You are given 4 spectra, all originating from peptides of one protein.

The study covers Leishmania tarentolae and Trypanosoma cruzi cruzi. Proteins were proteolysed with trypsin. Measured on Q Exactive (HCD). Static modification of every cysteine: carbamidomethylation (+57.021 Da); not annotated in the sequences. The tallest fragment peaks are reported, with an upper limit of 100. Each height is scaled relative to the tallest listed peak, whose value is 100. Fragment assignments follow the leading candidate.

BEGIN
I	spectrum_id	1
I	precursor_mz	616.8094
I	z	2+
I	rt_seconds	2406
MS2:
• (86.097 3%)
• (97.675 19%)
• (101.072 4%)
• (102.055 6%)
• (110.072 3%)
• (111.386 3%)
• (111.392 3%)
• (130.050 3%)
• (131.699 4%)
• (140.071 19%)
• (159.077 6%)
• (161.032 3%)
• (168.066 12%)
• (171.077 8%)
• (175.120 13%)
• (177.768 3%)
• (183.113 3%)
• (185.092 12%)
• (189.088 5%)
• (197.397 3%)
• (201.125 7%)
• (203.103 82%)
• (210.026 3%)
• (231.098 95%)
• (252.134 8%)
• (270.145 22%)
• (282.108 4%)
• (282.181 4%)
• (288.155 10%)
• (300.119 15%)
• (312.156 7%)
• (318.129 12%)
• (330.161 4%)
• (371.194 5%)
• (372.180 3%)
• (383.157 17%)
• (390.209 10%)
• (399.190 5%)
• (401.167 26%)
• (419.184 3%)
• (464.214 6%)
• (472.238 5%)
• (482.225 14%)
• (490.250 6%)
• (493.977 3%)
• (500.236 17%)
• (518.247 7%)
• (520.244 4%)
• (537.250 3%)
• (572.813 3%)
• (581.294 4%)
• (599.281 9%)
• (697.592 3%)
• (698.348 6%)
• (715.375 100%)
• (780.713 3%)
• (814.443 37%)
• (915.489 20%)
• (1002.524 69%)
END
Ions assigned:
mz,ion
175.120,y1
390.209,y3
715.375,y6
814.443,y7
915.489,y8
1002.524,y9
231.098,b2
318.129,b3
518.247,b5
599.281,y5-NH3
698.348,y6-NH3
300.119,b3-H2O
401.167,b4-H2O
500.236,b5-H2O
203.103,a2
490.250,a5
171.077,ST-H2O internal
183.113,TV-H2O internal
189.088,ST internal
201.125,TV internal
270.145,STV-H2O internal
288.155,STV internal
102.055,immonium E
Peptide candidates: {"TESTVVPENTR": "confident"}

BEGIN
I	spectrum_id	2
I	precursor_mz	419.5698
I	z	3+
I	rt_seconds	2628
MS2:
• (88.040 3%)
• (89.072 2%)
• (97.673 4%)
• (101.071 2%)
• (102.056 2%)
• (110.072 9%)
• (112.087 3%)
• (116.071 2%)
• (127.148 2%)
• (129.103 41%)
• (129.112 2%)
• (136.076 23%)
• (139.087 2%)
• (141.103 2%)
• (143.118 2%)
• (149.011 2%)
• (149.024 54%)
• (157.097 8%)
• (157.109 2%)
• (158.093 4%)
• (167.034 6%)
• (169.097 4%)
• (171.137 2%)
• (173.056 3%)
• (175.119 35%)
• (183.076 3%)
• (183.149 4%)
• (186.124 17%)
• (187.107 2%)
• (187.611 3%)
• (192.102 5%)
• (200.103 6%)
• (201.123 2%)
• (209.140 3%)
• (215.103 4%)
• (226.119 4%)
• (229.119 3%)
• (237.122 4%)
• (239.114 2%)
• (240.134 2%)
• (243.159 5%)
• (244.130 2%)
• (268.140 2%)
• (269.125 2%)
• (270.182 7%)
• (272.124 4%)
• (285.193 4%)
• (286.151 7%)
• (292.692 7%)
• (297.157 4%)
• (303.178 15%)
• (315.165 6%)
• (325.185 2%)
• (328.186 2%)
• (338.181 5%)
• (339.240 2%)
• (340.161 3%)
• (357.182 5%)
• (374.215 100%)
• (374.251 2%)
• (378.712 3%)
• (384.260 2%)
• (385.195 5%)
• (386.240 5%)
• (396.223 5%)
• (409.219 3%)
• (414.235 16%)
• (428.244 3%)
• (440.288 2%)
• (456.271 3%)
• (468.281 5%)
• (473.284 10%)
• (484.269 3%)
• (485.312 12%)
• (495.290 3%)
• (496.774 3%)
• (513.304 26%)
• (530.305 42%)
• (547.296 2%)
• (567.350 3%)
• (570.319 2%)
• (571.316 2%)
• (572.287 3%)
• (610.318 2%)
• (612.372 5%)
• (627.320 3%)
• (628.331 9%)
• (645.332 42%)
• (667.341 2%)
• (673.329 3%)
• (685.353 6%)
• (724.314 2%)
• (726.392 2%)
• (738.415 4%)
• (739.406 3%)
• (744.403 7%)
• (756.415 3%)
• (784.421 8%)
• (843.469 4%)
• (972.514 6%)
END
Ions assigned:
mz,ion
175.119,y1
303.178,y2
374.215,y3
187.611,y3++
473.284,y4
530.305,y5
645.332,y6
744.403,y7
843.469,y8
972.514,y9
157.097,b2
285.193,b3
414.235,b4
513.304,b5
612.372,b6
784.421,b8
157.109,y1-H2O
158.093,y1-NH3
286.151,y2-NH3
627.320,y6-H2O
726.392,y7-H2O
570.319,y11-H2O++
139.087,b2-H2O
396.223,b4-H2O
495.290,b5-H2O
129.103,a2
386.240,a4
485.312,a5
173.056,DG internal
186.124,GK internal
187.107,VD-CO internal
200.103,AQ internal
201.123,EV-CO internal
215.103,VD internal
229.119,EV internal
272.124,VDG internal
297.157,GKE-H2O internal
315.165,GKE internal
328.186,EVV internal
88.040,immonium D
101.071,immonium Q
102.056,immonium E
112.087,immonium R-NH3
129.112,immonium R
Peptide candidates: {"VGKEVVDGVAQR": "confident"}

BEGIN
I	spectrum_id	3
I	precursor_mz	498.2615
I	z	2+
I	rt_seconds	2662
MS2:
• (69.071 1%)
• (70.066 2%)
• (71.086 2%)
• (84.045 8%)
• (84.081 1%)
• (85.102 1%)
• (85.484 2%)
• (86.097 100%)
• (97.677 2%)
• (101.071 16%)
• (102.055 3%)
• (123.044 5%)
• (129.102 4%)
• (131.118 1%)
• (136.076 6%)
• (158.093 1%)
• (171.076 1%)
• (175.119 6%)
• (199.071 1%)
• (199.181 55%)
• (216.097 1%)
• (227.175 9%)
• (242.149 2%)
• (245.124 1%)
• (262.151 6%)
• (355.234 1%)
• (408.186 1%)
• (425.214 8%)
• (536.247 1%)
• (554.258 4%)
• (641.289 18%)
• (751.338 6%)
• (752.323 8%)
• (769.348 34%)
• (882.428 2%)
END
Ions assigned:
mz,ion
175.119,y1
262.151,y2
425.214,y3
554.258,y4
641.289,y5
769.348,y6
882.428,y7
227.175,b2
355.234,b3
158.093,y1-NH3
245.124,y2-NH3
408.186,y3-NH3
536.247,y4-H2O
751.338,y6-H2O
752.323,y6-NH3
199.181,a2
216.097,QS internal
242.149,IQ internal
84.045,immonium E-H2O
86.097,immonium L/I
101.071,immonium Q
102.055,immonium E
136.076,immonium Y
Peptide candidates: {"LIQSEYSR": "confident"}

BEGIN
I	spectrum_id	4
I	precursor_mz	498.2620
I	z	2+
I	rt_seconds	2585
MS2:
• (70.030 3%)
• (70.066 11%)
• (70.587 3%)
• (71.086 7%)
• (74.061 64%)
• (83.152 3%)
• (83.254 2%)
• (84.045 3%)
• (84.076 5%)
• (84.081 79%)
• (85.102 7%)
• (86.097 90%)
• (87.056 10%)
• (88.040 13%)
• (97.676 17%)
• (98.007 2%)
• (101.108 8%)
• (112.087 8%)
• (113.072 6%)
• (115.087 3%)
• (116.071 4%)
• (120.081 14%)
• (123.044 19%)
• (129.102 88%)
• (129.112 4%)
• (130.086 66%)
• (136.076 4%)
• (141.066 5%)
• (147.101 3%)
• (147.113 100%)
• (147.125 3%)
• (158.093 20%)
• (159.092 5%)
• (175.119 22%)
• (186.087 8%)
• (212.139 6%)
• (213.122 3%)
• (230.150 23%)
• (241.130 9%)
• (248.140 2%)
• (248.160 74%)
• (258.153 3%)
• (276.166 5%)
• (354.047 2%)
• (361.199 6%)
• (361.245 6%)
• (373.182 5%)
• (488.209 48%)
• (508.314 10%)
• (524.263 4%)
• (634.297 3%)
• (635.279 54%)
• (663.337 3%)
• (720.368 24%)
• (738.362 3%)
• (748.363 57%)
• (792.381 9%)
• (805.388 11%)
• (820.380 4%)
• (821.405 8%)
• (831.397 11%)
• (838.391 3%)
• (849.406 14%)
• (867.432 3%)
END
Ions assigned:
mz,ion
147.113,y1
248.160,y2
361.245,y3
508.314,y4
738.362,y6
258.153,b2
373.182,b3
488.209,b4
635.279,b5
748.363,b6
849.406,b7
129.102,y1-H2O
130.086,y1-NH3
230.150,y2-H2O
241.130,b2-NH3
831.397,b7-H2O
74.061,a1
720.368,a6
84.081,immonium K-NH3
86.097,immonium L/I
88.040,immonium D
101.108,immonium K
112.087,immonium R-NH3
120.081,immonium F
129.112,immonium R
Peptide candidates: {"TRDDFLTK": "confident"}

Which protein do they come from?
Uncharacterized protein (LtaPh_3510000, A0A640KYG1, Leishmania tarentolae).

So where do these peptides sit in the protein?
TRDDFLTK (131-138), LIQSEYSR (139-146), VGKEVVDGVAQR (156-167), TESTVVPENTR (300-310).

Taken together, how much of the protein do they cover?
Sequence coverage: 39/587 residues, 7%.